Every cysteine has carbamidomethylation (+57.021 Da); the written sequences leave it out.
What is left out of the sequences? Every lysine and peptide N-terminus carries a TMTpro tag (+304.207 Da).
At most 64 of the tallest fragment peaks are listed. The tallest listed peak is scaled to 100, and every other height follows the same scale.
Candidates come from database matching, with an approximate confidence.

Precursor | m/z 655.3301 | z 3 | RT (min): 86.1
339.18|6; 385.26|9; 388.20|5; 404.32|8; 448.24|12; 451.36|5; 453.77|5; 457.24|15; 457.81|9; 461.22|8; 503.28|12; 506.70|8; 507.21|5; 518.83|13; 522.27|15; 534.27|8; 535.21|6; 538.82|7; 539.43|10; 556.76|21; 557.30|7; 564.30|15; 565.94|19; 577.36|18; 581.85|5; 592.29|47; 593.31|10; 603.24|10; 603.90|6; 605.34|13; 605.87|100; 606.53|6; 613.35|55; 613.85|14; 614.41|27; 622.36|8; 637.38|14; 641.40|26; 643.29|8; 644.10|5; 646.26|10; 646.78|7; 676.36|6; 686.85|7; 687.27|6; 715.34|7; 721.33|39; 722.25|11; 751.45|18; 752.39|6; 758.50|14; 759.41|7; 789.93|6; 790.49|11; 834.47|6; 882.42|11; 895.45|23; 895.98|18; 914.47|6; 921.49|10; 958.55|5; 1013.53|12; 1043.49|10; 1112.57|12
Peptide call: ALDFYESLEGM(ox)NVR
Conf.: high
Next best: none found
Modified residues: oxidation on M11; Formula: C80[13C]7H135N19[15N]2O28S; Monoisotopic mass: 1962.9682 Da; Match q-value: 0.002; From protein: Putative large secreted protein (KY5_1825, A0A291Q5T2); Residues: 184-197; Neutral mass: 1962.968 Da
Peak labels:
* 613.35 = b8-H2O++
* 592.29 = y5
* 721.33 = y6
* 895.45 = b13++
* 556.76 = b7-H2O++
* 565.94 = b7++
* 751.45 = b4
* 1112.57 = b7-H2O
* 722.25 = y6 isotope
* 1043.49 = b6
* 921.49 = y8
* 593.31 = y5 isotope
* 622.36 = b8++
* 686.85 = b9++
* 715.34 = b10++
* 914.47 = b5
* 834.47 = y7
* 752.39 = b4 isotope
* 388.20 = y3

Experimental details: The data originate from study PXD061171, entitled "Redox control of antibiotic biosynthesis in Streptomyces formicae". The sample originates from Streptomyces formicae. Recorded for this sample: material: whole-cell biomass; medium: SFM agar; time: 5 days growth. The peptides result from digestion with trypsin. These are CID spectra acquired on Orbitrap Eclipse. Fragment tolerance: 0.5 m/z.